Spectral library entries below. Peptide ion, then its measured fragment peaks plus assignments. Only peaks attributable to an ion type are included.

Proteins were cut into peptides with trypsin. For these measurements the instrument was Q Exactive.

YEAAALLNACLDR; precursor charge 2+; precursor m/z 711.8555
175.119 602 [y(1)]
265.118 760 [a(2)]
272.124 164 [EAA internal]
293.112 999 [b(2)]
364.149 546 [b(3)]
691.317 788 [y(6)]
804.401 705 [y(7)]
917.482 839 [b(9)]
988.520 603 [y(9)]
1059.566 263 [y(10)]
1130.610 802 [y(11)]
Estimated confidence: firm, 99%